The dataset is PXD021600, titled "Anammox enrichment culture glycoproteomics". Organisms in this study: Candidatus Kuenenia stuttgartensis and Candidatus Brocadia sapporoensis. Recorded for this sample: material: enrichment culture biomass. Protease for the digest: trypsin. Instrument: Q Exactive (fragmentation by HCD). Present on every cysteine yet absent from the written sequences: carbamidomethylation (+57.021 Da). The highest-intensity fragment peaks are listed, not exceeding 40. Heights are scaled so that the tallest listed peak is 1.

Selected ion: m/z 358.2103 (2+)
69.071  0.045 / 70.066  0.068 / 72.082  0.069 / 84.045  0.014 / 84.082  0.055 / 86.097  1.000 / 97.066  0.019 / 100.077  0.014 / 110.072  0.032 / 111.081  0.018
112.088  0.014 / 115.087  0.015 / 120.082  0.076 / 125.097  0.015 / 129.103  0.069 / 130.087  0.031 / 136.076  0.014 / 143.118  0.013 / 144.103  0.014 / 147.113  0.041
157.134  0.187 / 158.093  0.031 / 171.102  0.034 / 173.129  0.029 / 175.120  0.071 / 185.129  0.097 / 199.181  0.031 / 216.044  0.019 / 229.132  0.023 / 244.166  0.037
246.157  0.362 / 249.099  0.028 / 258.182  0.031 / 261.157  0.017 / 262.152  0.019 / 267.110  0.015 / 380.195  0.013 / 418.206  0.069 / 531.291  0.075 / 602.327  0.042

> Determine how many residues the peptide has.
Length: 7 residues.

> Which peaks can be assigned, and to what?
86.10 Imm-L/I; 112.09 Imm-R-NH3; 157.13 a2+; 158.09 y1-NH3+; 175.12 y1+; 185.13 b2+; 229.13 y2-NH3+; 246.16 y2+; 418.21 y4+; 531.29 y5+; 602.33 y6+

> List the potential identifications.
{"IAIGDAR": 0.98}

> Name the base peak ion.
m/z 86.097 is identified as Imm-L/I, representing the immonium ion of leucine or isoleucine.

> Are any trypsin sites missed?
Count: 0.

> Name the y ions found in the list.
y1, y2, y4, y5 and y6.

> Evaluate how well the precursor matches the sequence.
The expected m/z is 358.2085, making the error +5.0 ppm.